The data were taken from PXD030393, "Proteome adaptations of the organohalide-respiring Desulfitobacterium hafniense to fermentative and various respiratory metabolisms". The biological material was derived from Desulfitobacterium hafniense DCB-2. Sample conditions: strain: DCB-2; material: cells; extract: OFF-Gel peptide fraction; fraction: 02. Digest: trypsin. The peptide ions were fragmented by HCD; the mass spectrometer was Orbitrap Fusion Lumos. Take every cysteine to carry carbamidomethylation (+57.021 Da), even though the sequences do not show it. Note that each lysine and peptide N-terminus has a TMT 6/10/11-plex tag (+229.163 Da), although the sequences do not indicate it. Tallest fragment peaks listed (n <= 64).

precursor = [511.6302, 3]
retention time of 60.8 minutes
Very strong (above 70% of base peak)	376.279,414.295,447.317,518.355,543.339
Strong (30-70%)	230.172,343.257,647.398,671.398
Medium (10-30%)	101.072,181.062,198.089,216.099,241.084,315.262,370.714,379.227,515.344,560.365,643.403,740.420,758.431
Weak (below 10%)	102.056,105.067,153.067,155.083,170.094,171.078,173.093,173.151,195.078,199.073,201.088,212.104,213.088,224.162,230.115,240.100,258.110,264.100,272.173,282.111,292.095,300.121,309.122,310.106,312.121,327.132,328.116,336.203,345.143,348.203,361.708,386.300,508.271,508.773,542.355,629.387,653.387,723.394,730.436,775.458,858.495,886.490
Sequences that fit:
1. LAEQSQEAAK: secure, 99%
Modifications: only the fixed ones
Precursor error: +5.0 ppm
Share of listed intensity explained: 82%
Cleavages seen: 9 of 9
Neutral mass: 1531.869 Da
Order not shown by the fragments: none
Explained peaks:
447.32 → y2
543.34 → b3
376.28 → y1
518.36 → y3
414.30 → b2
671.40 → b4
230.17 → tag ion
647.40 → y4
343.26 → b1
758.43 → b5
216.10 → int QS
740.42 → b5-18
101.07 → Imm-Q
515.34 → a3
198.09 → int QS-18
643.40 → a4
315.26 → a1
379.23 → y5-18^2+
258.11 → int EQ
102.06 → Imm-E
240.10 → int EQ-18
629.39 → y4-18
386.30 → a2
730.44 → a5
886.49 → b6
775.46 → y5
345.14 → int EQS
224.16 → y2^2+
201.09 → int AE
173.09 → int AE-28
230.12 → int EQ-28
327.13 → int EQS-18
653.39 → b4-18
858.50 → a6